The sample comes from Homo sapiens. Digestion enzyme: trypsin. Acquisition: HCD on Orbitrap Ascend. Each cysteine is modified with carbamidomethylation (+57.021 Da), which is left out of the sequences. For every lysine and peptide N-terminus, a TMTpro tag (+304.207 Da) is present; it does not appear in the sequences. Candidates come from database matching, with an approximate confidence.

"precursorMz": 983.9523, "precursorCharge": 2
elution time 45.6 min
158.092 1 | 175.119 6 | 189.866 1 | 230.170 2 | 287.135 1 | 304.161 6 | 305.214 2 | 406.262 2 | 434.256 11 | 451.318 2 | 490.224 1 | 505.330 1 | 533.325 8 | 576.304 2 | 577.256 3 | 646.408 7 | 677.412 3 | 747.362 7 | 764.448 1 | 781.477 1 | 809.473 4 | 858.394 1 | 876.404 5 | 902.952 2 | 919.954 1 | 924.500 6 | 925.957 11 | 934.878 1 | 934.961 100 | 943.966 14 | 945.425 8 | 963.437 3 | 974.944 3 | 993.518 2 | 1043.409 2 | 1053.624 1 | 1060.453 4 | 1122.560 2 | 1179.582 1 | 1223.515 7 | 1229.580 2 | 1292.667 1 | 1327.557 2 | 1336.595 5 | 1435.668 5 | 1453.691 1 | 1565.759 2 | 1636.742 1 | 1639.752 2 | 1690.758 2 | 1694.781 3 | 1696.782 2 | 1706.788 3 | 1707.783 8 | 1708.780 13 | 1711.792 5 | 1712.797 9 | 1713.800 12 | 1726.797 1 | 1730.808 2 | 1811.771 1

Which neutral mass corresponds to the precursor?
1965.890 Da, i.e. (m/z − 1.00728) × 2.

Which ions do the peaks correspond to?
175.12 [y1 +R]; 304.16 [y2 +E]; 490.22 [y4 +GE]; 577.26 [y5 +S]; 747.36 [y7 +GL]; 876.40 [y8 +E]; 1043.41 [y9 +S(ph)]; 434.26 [b1 +E]; 533.33 [b2 +V]; 646.41 [b3 +L]; 809.47 [b4 +Y]; 924.50 [b5 +D]; 158.09 [y1-NH3]; 287.14 [y2-NH3]; 858.39 [y8-H2O]; 945.43 [y9-H3PO4]; 1060.45 [y10-H3PO4]; 1223.52 [y11-H3PO4]; 1336.60 [y12-H3PO4]; 1435.67 [y13-H3PO4]; 993.52 [b6-H3PO4]; 1122.56 [b7-H3PO4]; 1179.58 [b8-H3PO4]; 1292.67 [b9-H3PO4]; 1565.76 [b12-H3PO4]; 406.26 [a1]; 505.33 [a2]; 781.48 [a4]; 934.96 [prec-H3PO4++]; 974.94 [prec-H2O++]; 305.21 [whole tag]

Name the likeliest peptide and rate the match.
EVLYDS(ph)EGLSGEER, confident, 99%

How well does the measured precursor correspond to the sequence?
The theoretical value, m/z 983.9519, yields a relative error of +0.4 ppm.

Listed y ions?
y1, y2, y4, y5, y7, y8 and y9.

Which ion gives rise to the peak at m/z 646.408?
m/z 646.408 corresponds to b3, i.e. the first 3 residues (EVL), charge 1+.